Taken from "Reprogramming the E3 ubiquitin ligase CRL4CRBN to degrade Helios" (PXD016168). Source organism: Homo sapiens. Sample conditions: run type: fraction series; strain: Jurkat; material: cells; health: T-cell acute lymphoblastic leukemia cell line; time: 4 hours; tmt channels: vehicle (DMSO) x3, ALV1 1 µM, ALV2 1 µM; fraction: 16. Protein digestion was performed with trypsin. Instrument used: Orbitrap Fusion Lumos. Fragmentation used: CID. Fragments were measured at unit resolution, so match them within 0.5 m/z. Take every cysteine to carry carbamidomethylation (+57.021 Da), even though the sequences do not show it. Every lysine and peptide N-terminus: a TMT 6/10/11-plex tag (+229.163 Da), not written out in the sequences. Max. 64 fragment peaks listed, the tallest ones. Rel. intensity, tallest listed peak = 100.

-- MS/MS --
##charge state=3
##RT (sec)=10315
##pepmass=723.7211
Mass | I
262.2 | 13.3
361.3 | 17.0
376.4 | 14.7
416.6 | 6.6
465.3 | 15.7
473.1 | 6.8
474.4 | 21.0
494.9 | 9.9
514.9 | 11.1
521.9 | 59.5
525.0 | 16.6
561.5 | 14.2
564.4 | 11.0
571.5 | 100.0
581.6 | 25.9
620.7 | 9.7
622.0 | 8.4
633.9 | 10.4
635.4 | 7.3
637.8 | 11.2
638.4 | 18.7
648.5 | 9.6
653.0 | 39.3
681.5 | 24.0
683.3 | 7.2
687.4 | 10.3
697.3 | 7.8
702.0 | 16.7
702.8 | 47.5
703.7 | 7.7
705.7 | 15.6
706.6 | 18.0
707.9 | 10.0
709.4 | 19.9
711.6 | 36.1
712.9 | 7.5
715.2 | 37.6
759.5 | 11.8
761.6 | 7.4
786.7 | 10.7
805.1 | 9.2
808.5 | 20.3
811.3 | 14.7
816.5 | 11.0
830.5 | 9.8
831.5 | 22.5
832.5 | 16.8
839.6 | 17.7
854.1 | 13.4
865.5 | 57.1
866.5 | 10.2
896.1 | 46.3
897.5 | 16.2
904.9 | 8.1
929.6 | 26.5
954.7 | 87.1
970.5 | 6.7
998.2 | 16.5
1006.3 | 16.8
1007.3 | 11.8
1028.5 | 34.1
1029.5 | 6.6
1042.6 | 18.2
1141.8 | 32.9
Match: ISN(deam)GDVILVYGCSSLVSR 90%
Modifications: deamidation on N3 | Molecular formula: C91[13C]4H158N23[15N]O31S | Calculated mass: 2168.1350 Da | Intensity explained: 56% | Cleavages seen: 12 of 17 | From protein: Translation initiation factor eIF2B subunit delta (EIF2B4, Q9UI10) | Location: 327-344 | Stretches of unproven order: I1-V6
Annotation: 571.5 -> b9 2+, 954.7 -> b16 2+, 521.9 -> b8 2+, 865.5 -> y8, 896.1 -> b15-H2O 2+, 653.0 -> b10 2+, 1028.5 -> y9, 1141.8 -> b9, 929.6 -> b7, 681.5 -> b11 2+, 474.4 -> y4, 808.5 -> y7, 1042.6 -> b8, 839.6 -> b14-H2O 2+, 361.3 -> y3, 998.2 -> b17 2+, 561.5 -> y5, 262.2 -> y2, 514.9 -> y9 2+, 816.5 -> b6, 564.4 -> y10 2+, 866.5 -> y8 M+1, 648.5 -> y6, 805.1 -> b13 2+, 761.6 -> b12 2+, 1029.5 -> y9 M+1